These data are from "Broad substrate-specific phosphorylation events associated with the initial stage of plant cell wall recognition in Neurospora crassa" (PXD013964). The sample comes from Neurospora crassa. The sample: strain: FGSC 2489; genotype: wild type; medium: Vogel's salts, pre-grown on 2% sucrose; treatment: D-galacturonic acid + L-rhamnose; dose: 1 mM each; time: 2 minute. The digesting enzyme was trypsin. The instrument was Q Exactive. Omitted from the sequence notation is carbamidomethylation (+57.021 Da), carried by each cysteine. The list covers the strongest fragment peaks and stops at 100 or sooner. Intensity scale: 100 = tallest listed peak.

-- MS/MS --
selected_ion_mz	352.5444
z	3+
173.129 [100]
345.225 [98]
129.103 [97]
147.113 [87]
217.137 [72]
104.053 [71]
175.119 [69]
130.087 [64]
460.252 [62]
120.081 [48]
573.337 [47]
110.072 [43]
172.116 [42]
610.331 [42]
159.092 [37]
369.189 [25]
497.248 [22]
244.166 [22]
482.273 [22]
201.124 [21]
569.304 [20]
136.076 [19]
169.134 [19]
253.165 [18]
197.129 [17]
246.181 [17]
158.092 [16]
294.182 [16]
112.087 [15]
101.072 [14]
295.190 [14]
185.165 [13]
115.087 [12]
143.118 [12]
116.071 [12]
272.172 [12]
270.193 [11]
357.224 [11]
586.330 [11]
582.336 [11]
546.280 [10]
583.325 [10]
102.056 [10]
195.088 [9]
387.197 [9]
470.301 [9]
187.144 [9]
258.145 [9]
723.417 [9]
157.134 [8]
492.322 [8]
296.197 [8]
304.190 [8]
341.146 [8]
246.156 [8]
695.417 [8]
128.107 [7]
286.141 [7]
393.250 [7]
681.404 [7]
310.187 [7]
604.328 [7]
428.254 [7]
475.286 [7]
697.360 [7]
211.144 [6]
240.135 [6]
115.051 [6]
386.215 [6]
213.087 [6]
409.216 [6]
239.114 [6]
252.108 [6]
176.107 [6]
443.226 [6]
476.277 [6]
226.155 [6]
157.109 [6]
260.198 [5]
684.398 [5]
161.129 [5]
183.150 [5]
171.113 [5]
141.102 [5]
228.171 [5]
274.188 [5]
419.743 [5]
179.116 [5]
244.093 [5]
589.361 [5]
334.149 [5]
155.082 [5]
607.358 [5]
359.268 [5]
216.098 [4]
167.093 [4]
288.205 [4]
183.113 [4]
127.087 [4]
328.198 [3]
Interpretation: SLRPDQLVK
ID confidence: 0.99
Mods: none
Molecular formula: C46H82N14O14
Calculated monoisotopic mass: 1054.6135 Da
Backbone bonds with an ion: 6 of 8
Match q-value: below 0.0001
From protein: Glutamate decarboxylase (NCU06112, Q7S5H6)
Species: Neurospora crassa
Residues whose order the peaks leave open: S1-L2, P4-D5
Explained peaks:
mz,ion
101.072,Imm-Q
112.087,Imm-R-NH3
129.103,y1-H2O
130.087,y1-NH3
147.113,y1
173.129,a2
179.116,b3++
183.113,b2-H2O
201.124,b2
228.171,y2-H2O
244.166,y4++
246.181,y2
341.146,internal PDQ
357.224,b3
359.268,y3
369.189,internal RPD
419.743,y7-NH3++
428.254,y7++
470.301,y4-NH3
482.273,internal LRPD
497.248,internal RPDQ
569.304,b5
697.360,b6